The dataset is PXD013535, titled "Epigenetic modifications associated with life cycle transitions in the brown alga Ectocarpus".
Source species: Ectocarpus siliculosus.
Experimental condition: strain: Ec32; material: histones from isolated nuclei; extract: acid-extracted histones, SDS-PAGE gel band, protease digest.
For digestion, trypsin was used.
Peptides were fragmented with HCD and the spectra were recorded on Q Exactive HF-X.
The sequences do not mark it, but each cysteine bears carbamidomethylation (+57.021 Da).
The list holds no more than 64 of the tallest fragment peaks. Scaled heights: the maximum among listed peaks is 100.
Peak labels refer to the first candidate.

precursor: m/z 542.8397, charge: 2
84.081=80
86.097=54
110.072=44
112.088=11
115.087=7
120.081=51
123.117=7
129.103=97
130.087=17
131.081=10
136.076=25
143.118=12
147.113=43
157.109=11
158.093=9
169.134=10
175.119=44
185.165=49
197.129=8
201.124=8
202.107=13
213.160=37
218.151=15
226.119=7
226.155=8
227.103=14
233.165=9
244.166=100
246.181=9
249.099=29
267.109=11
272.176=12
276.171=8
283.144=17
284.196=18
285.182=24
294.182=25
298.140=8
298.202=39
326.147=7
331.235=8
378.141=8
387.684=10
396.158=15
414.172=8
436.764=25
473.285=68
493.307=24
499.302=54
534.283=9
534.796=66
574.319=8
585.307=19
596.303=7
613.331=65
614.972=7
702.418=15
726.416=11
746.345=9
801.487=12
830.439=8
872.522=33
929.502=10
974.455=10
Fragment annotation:
84.081,Imm-K-NH3
86.097,Imm-L/I
129.103,y1-H2O
130.087,y1-NH3
147.113,y1
185.165,a2
201.124,y2-NH3
213.160,b2
218.151,y2
284.196,b3
331.235,y3
436.764,y8^2+
493.307,y9^2+
574.319,y5
702.418,y6
801.487,y7
872.522,y8
Call: VLAVKQDLAK (99%)
Molecular formula: C49H89N13O14; Error: -0.3 ppm; Bonds covered: 8 of 9; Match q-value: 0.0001; Order taken from the database: Q6-D7
Probable second peptide in the scan: RVLEDLGQR, 2+, precursor 543.31. Ions: y1 175.119, y4 473.285, b5 613.331, b6 726.416, y7 830.439, y8 929.502